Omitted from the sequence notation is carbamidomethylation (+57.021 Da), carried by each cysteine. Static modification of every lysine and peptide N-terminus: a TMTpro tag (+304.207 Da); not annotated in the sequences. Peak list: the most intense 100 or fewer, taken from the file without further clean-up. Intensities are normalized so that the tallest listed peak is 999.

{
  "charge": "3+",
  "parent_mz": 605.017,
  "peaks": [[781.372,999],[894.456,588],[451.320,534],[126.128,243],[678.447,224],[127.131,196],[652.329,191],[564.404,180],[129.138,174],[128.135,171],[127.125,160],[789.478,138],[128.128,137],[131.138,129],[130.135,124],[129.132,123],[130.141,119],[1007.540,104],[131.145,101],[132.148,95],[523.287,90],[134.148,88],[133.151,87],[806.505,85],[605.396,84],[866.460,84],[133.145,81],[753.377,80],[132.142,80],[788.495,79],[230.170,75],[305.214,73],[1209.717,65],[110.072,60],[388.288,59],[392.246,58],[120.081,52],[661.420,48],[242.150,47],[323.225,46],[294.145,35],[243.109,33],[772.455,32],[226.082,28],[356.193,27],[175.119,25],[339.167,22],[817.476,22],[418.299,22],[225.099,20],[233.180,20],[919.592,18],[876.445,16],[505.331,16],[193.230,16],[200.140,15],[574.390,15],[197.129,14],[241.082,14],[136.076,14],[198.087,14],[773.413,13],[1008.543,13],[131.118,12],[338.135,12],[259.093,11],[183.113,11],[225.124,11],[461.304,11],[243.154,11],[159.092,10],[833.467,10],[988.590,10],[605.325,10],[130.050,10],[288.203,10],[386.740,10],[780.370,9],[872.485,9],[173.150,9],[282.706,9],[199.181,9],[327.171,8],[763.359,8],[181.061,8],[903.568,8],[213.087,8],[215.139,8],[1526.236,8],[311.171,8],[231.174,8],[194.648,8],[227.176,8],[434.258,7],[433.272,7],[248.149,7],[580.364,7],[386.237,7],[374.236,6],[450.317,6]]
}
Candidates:
1. SMEEIIQNLK (0.99)
Modifications: only the fixed ones
Formula: C67[13C]14H139N15[15N]4O24S
Monoisotopic mass: 1812.0312 Da
Backbone bonds with an ion: 9 of 9
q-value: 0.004
Source protein: 3-hydroxyisobutyryl-CoA hydrolase (HIBCH, A0A9F2N7M6)
Position in protein: 279-288
Organism: Python bivittatus
Precursor neutral mass: 1812.029 Da
Peptide ends: one end was not made by the enzyme
Fragment matches: y1 451.320 | y2 564.404 | y2++ 282.706 | y3 678.447 | y4 806.505 | y5 919.592 | b1 392.246 | b2 523.287 | b3 652.329 | b4 781.372 | b5 894.456 | b6 1007.540 | y3-NH3 661.420 | y4-H2O 788.495 | y4-NH3 789.478 | b4-H2O 763.359 | b5-H2O 876.445 | a4 753.377 | a5 866.460 | II-CO internal 199.181 | II internal 227.176 | EE-H2O internal 241.082 | IQ internal 242.150 | QN internal 243.109 | EE internal 259.093 | IQN internal 356.193 | intact tag 305.214 | reporter 126.128 | reporter 127.125 | reporter 127.131 | reporter 128.128 | reporter 128.135 | reporter 129.132 | reporter 129.138 | reporter 130.135 | reporter 130.141 | reporter 131.138 | reporter 131.145 | reporter 132.142 | reporter 132.148 | reporter 133.145 | reporter 133.151 | reporter 134.148 | IQ internal M+1 243.154 | b6 M+1 1008.543

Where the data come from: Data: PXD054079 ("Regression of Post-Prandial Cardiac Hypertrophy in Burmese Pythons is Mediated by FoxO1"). Sample: Python bivittatus. Sample conditions: material: heart ventricle tissue; mixed: pooled feeding timepoints (TMT multiplex). Protease for the digest: trypsin. These spectra were measured on Q Exactive HF-X. The software merged each recognised isotope cluster into one peak at charge 1.